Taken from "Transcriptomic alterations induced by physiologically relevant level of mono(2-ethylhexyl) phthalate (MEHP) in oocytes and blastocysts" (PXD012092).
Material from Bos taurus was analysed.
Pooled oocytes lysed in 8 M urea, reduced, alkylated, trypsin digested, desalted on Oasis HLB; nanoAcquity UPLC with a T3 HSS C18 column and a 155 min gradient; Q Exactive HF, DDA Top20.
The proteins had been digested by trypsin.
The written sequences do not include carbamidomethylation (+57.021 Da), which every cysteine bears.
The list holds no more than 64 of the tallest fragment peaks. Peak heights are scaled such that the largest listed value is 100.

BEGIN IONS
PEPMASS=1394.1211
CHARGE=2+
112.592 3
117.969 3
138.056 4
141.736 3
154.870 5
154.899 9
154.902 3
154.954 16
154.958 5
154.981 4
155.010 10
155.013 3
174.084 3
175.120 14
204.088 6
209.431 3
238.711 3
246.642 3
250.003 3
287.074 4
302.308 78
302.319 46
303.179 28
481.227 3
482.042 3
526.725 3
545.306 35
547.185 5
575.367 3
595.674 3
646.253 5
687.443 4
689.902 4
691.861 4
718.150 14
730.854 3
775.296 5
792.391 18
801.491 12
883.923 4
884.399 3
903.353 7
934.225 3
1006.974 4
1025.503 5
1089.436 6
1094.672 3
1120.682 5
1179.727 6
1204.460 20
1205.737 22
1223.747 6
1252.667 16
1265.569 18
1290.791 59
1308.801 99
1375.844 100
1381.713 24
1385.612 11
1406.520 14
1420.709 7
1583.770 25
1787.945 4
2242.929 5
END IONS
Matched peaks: 175.120: y1, 303.179: y2, 545.306: y4, 1252.667: y10, 1381.713: y11, 1583.770: y13, 792.391: y13^2, 1006.974: y16^2, 1265.569: y20^2, 547.185: b5, 646.253: b6, 775.296: b7, 903.353: b8, 1089.436: b9, 1204.460: b10, 1406.520: b12, 2242.929: b19, 1025.503: y8-17, 1385.612: parent-17^2
Candidate sequences:
#1 AADCEVEQWDSDEPIPREDLEQR (99%)
Calculated monoisotopic mass: 2786.2090 Da | Share of listed intensity explained: 31% | Protein's organism: Bos taurus